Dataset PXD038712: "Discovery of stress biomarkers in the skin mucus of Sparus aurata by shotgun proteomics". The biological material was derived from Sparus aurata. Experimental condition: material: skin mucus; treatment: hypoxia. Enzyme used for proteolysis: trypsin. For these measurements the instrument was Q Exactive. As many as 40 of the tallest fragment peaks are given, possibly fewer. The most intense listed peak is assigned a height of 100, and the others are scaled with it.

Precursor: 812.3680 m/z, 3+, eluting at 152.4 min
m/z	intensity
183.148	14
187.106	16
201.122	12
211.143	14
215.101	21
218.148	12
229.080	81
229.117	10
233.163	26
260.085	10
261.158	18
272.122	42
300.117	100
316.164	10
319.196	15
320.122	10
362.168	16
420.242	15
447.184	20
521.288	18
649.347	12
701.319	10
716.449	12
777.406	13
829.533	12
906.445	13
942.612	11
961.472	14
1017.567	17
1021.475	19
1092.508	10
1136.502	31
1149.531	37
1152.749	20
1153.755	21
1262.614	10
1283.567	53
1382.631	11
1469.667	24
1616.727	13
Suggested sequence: (ac)-ADAFGDSLFSVFDDEQQTTTAK
Estimated probability: 0.99
Chemical formula: C106H155N25O41
Monoisotopic mass: 2434.0812 Da
Precursor error: +0.4 ppm
From protein: Exosome RNA helicase MTR4 (MTREX, A0A671V4T6)
Observed mass: 2434.082 Da
Residues the ladder does not order: A1-D2, G5-L8, A21-K22
Explained peaks:
183.148	14	unknown
187.106	16	int. SV
201.122	12	y2-NH3
211.143	14	unknown
215.101	21	unknown
218.148	12	y2
229.080	81	b2
229.117	10	unknown
233.163	26	unknown
260.085	10	int. GDS
261.158	18	unknown
272.122	42	a3
300.117	100	b3
316.164	10	unknown
319.196	15	y3
320.122	10	int. FGD
362.168	16	int. VFD
420.242	15	y4
447.184	20	b4
521.288	18	y5
649.347	12	y6
701.319	10	unknown
716.449	12	unknown
777.406	13	y7
829.533	12	unknown
906.445	13	y8
942.612	11	unknown
961.472	14	unknown
1017.567	17	unknown
1021.475	19	y9
1092.508	10	unknown
1136.502	31	y10
1149.531	37	unknown
1152.749	20	unknown
1153.755	21	unknown
1262.614	10	unknown
1283.567	53	y11
1382.631	11	y12
1469.667	24	y13
1616.727	13	y14
Likely co-fragmented peptide: FLESVEGNQNYPLLLLTLLEK (3+, m/z 811.78): b2 261.158, y6 716.449, y7 829.533, y8 942.612, y10 1152.749